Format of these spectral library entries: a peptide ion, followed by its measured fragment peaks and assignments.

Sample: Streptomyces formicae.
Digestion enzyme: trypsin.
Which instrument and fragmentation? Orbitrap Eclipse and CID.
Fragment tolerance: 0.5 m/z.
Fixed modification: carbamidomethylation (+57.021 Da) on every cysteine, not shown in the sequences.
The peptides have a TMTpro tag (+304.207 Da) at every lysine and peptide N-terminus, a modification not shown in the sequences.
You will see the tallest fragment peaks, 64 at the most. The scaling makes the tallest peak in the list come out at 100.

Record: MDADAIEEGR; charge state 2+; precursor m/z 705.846
232.2 14 y(2)
316.2 5
361.2 18 y(3)
436.3 10 b(1)
444.3 13
461.3 5
478.2 5
490.1 8 y(4)
546.3 5
551.3 54 b(2)
559.1 8
585.3 13 y(5)-H2O
599.1 9
605.3 14 b(3)-NH3
606.3 71
639.7 6
653.2 8
664.2 16
670.3 23
670.7 11
671.1 10
674.4 100 y(6)
675.3 16 y(6)+i
675.8 6
679.4 11
684.7 6
685.1 12
688.1 15
688.6 19
689.2 8
694.0 8
696.8 39 precursor-H2O(2+)
697.3 10
737.4 89 b(4)
738.3 12 b(4)+i
789.4 4 y(7)
808.4 15 b(5)
850.5 6
860.4 49 y(8)
861.5 5 y(8)+i
901.0 34
921.4 20 b(6)
922.4 4 b(6)+i
971.4 12
975.4 15 y(9)
1050.5 32 b(7)
1051.6 6 b(7)+i
1106.4 6
1179.5 42 b(8)
1180.3 5 b(8)+i
1180.7 6
1181.6 19
1236.5 10 b(9)
1237.6 6 b(9)+i
1249.6 7
1250.5 19
1251.6 5
1253.2 5
1253.6 67
1254.5 56
1255.6 53
1256.6 45
1257.5 5
1281.7 5
P(correct): 99%

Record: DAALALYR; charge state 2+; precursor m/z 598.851
314.1 1
321.1 4 y(2)-NH3
338.1 2 y(2)
373.7 2
377.2 1
420.2 13 b(1)
421.6 1
424.2 1
434.2 1
451.3 3 y(3)
522.3 1
546.0 100
549.6 1
553.7 2
562.0 1
563.7 18
564.3 2
571.7 6
572.3 23
572.8 7
574.8 2
577.4 2
577.9 5
581.3 2
581.6 2
583.4 1
584.0 2
588.1 1
589.8 8 precursor-H2O(2+)
590.4 2
635.4 2
639.8 1
668.5 1
675.3 4 b(4)
682.2 2
691.1 1
696.4 2
705.5 6
706.4 2
712.4 2
746.4 13 b(5)
776.0 2
777.5 17 y(7)
778.1 3
778.5 2
816.9 1
817.3 1
819.4 2
820.0 2
820.6 2
859.6 14 b(6)
861.8 3
892.5 2
967.5 3
1022.6 6 b(7)
1035.5 5
1036.5 19
1037.6 8
1038.6 12
1039.6 23
1040.6 14
1041.5 18
1042.6 14
1066.4 1
P(correct): 99%

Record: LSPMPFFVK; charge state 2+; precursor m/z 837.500
305.2 6
390.4 11 a(1)
417.3 2
418.3 49 b(1)
419.3 2 b(1)+i
451.3 41 y(1)
452.2 2 y(1)+i
471.3 2 y(5)(2+)
477.4 4 a(2)
487.3 4 b(2)-H2O
504.4 2
505.4 54 b(2)
506.4 3 b(2)+i
550.4 20 y(2)
628.8 3 y(8)(2+)
685.5 4
697.5 20 y(3)
698.4 2 y(3)+i
705.5 10 a(4)
723.3 2
733.4 63 b(4)
734.4 6 b(4)+i
786.5 1
814.4 1
822.5 2
828.5 16 precursor-H2O(2+)
844.6 2 y(4)
940.6 2
941.6 90 y(5)
942.7 13 y(5)+i
949.6 2
977.6 16 b(6)
978.6 3 b(6)+i
1072.6 5 y(6)
1096.6 3 a(7)
1124.6 22 b(7)
1125.6 5 b(7)+i
1168.7 2
1169.7 100 y(7)
1170.7 19 y(7)+i
1195.7 3 a(8)
1223.7 53 b(8)
1224.7 9 b(8)+i
1238.7 3 y(8)-H2O
1256.7 86 y(8)
1257.7 17 y(8)+i
1369.9 7
1370.9 2
1441.8 5
1442.8 4
1444.8 13
1445.9 3
1495.9 2
1498.9 2
1501.9 2
1512.9 11
1513.9 41
1514.9 20
1515.9 20
1516.9 37
1517.9 38
1518.9 48
1519.9 35
1520.8 5
P(correct): 99%

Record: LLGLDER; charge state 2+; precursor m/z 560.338
175.0 5 y(1)
269.0 1
286.1 2
287.1 2
304.2 67 y(2)
304.7 1
305.2 2
418.3 5 b(1)
508.1 7
511.2 2
511.5 1
519.9 4
520.4 1
525.3 3
531.3 3 b(2)
532.4 1 b(2)+i
539.3 1
542.2 2
548.6 1
551.3 4 precursor-H2O(2+)
588.4 2 b(3)
589.3 2
701.5 3 b(4)
702.3 3 y(6)
815.5 1
816.5 100 b(5)
817.5 6 b(5)+i
890.4 1
945.5 6 b(6)
958.5 2
959.4 6
960.5 2
961.3 2
962.5 5
963.5 3
964.5 6
965.5 4
P(correct): 99%

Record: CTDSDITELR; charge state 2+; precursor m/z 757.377
288.2 24 y(2)
465.2 14 b(1)
501.2 5 y(4)-NH3
518.3 3 y(4)
540.2 5
549.3 5
566.3 4 b(2)
593.2 12
611.1 6
631.4 99 y(5)
632.4 9 y(5)+i
636.3 3
681.3 67 b(3)
682.3 6 b(3)+i
705.0 4
711.8 10
712.5 3
721.4 4
722.3 7
725.3 6
735.4 18
735.9 3
736.4 6
739.4 34
740.3 3
746.4 3 y(6)
748.3 28 precursor-H2O(2+)
748.9 11
768.4 3 b(4)
833.5 70 y(7)
834.5 8 y(7)+i
865.3 3 b(5)-H2O
881.3 4
882.4 3
883.4 100 b(5)
884.3 10 b(5)+i
948.4 5 y(8)
996.5 18 b(6)
1049.5 20 y(9)
1050.4 3 y(9)+i
1079.5 6 b(7)-H2O
1097.5 11 b(7)
1208.5 7 b(8)-H2O
1209.5 8 b(8)-NH3
1226.6 63 b(8)
1227.6 8 b(8)+i
1282.5 3
1284.6 10
1336.5 3
1338.5 3
1339.6 20 b(9)
1340.7 6 b(9)+i
1341.6 3
1352.5 6
1352.8 4
1353.6 52
1354.5 16
1355.6 24
1356.2 3
1356.6 52
1357.6 44
1358.6 59
1359.6 31
1383.6 3
P(correct): 99%